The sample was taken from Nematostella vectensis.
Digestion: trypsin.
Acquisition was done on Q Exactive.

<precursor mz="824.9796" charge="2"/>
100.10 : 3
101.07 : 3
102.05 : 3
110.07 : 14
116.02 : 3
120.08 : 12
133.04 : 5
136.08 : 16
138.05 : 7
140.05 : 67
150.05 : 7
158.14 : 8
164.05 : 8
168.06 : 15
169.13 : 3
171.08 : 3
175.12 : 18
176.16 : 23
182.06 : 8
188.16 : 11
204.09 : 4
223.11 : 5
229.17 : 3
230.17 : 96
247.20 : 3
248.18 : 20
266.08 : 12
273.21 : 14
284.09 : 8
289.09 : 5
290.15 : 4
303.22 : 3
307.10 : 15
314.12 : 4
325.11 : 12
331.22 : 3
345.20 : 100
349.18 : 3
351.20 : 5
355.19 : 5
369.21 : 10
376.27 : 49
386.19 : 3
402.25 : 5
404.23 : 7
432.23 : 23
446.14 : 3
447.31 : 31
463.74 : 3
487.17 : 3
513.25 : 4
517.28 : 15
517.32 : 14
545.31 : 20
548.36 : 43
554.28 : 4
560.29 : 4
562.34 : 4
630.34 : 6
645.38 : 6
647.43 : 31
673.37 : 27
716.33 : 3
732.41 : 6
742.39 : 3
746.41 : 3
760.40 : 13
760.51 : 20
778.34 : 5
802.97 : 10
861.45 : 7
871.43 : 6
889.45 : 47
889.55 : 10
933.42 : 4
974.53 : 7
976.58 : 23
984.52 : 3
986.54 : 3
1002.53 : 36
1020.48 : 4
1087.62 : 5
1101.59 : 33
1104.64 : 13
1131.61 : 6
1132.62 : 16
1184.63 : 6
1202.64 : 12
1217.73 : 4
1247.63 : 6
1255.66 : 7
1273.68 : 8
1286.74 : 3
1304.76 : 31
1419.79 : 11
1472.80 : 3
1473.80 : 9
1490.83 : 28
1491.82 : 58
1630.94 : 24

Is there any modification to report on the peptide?
Yes. Mods: a TMT 6/10/11-plex tag on the N-terminus and a TMT 6/10/11-plex tag on K11.

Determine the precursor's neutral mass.
From (m/z − 1.00728) × 2 we get 1647.945 Da.

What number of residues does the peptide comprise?
The peptide is 11 residues long.

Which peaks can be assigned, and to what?
376.27: y1 +K(tmt), 447.31: y2 +A, 548.36: y3 +T, 647.43: y4 +V, 760.51: y5 +I, 889.55: y6 +E, 976.58: y7 +S, 1104.64: y8 +Q, 1217.73: y9 +L, 1304.76: y10 +S, 345.20: b1 +(tmt)-D, 432.23: b2 +S, 545.31: b3 +L, 673.37: b4 +Q, 760.40: b5 +S, 889.45: b6 +E, 1002.53: b7 +I, 1101.59: b8 +V, 1202.64: b9 +T, 1273.68: b10 +A, 1087.62: y8-NH3, 1286.74: y10-H2O, 742.39: b5-H2O, 871.43: b6-H2O, 984.52: b7-H2O, 1184.63: b9-H2O, 1255.66: b10-H2O, 404.23: a2, 517.32: a3, 645.38: a4, 732.41: a5, 861.45: a6, 974.53: a7, 101.07: Imm-Q, 102.05: Imm-E, 230.17: whole tag

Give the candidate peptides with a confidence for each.
(tmt)-DSLQSEIVTAK(tmt) (confidence 99%)

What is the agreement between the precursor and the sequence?
Compared with the calculated m/z (824.9797), the error amounts to -0.2 ppm.

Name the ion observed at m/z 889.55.
Ion: y6. m/z: 889.55. Corresponds to the last 6 residues (EIVTAK), charge 1+.